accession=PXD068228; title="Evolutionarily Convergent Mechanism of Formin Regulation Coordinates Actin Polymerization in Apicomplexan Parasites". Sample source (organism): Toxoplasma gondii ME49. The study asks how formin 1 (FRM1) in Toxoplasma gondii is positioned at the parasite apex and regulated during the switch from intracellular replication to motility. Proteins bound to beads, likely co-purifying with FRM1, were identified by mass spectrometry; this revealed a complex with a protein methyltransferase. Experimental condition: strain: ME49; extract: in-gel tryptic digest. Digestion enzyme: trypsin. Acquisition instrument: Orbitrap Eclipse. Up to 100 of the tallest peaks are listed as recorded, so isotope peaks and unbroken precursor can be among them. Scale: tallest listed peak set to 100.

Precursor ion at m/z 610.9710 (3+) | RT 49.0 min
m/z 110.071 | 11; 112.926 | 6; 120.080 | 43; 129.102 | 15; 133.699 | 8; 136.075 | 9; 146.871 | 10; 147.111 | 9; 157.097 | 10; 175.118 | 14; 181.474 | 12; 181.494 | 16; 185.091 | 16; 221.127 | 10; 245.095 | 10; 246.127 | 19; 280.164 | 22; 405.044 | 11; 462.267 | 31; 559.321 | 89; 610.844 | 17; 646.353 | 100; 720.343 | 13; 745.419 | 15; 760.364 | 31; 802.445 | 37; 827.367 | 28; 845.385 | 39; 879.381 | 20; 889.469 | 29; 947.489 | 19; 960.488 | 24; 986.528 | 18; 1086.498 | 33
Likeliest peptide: FTDGHSLSPSGVSPSLSR (highly likely, 90%)
Calculated monoisotopic mass: 1829.8908 Da
Bond coverage: 8 of 17
Protein's organism: Toxoplasma gondii
Residues the ladder does not order: F1-S8, S15-S17
Fragment matches: 646.35: y6, 559.32: y5, 120.08: imm(F), 845.39: b8, 802.45: y8, 1086.50: b11, 462.27: y4, 889.47: y9, 827.37: b8-H2O, 280.16: y5(2+), 986.53: y10, 185.09: int(SP), 129.10: int(GV-CO), 745.42: y7, 175.12: y1, 110.07: imm(H), 221.13: a2, 157.10: int(GV)